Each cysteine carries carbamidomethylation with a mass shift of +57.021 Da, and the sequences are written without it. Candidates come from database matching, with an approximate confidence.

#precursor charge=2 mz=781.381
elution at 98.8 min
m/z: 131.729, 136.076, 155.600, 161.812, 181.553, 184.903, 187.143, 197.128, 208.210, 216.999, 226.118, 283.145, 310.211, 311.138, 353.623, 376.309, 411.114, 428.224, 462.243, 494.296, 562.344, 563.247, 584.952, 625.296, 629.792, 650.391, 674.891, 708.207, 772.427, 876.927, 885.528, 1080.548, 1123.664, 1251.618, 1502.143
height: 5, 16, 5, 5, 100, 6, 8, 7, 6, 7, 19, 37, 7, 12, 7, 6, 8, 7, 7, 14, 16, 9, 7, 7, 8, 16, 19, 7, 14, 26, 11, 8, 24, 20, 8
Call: FYGNSDDIGVFLSK
Confidence in the match: 85%
Close rivals: none in contention
Modifications: none; Formula: C72H104N16O23; Share of listed intensity explained: 25%; Backbone bonds with an ion: 4 of 13; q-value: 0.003; Observed mass: 1560.747 Da; Cleavage: one end was not made by the enzyme; Order taken from the database: F1-Y2, G3-N4, S5-I8, G9-V10, F11-K14
Identified fragments: 494.296 (y4), 650.391 (y6), 1080.548 (y10), 1251.618 (y12), 311.138 (b2), 283.145 (a2), 136.076 (Imm-Y)

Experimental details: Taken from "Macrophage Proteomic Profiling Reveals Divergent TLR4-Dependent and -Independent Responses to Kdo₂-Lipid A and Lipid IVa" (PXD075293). Source organism: Mus musculus. Experimental condition: strain: immortalized bone-marrow-derived macrophages (iBMDM); material: cells; genotype: wild type; treatment: Pam3CSK4 priming then transfected Kdo2-lipid A (double stimulation); time: 6 h priming then 24 h transfection. The protein sample was treated with trypsin for digestion. Fragmentation: HCD; instrument: LTQ Orbitrap Elite.